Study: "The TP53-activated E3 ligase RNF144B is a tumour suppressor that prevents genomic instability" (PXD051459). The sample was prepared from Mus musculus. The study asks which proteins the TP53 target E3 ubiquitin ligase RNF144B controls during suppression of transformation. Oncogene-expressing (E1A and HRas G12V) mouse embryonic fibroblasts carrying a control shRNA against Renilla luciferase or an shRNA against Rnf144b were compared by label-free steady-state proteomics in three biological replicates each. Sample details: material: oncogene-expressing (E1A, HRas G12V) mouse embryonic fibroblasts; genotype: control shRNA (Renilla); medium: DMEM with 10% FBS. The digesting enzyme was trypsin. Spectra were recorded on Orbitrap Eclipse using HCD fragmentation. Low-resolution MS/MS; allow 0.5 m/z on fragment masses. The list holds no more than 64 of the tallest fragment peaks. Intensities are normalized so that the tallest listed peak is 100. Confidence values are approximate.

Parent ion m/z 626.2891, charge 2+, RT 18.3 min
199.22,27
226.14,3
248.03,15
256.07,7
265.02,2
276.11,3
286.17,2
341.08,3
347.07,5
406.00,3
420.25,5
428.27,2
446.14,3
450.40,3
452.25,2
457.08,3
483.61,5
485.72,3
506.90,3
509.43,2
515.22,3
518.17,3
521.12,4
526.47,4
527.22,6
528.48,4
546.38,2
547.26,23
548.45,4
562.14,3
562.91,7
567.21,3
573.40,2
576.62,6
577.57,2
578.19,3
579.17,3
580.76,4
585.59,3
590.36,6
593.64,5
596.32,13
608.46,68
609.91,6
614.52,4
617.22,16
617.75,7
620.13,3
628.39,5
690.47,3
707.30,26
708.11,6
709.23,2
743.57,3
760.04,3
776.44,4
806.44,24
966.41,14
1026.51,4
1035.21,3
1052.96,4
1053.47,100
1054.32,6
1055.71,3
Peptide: VVSC[Carbamidomethyl]VC[Carbamidomethyl]PSSEK
Confidence: 99%
Mods: carbamidomethylation on C4 and carbamidomethylation on C6; Theoretical neutral mass: 1250.5635 Da; Mass error: +0.1 ppm; Matched intensity: 48%; Bond coverage: 6 of 10; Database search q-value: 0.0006; From protein: Serine/threonine-protein phosphatase 4 regulatory subunit 2 (Ppp4r2, Q0VGB7); Position in protein: 131-141; Taxon: Mus musculus; Precursor neutral mass: 1250.564 Da; Termini: one end was not made by the enzyme
Fragment ions:
199.22	b2
276.11	y2
286.17	b3
428.27	b4-H2O
446.14	b4
547.26	y5
548.45	y5 iso1
617.22	precursor-H2O++
707.30	y6
708.11	y6 iso1
806.44	y7
966.41	y8
1053.47	y9
1054.32	y9 iso1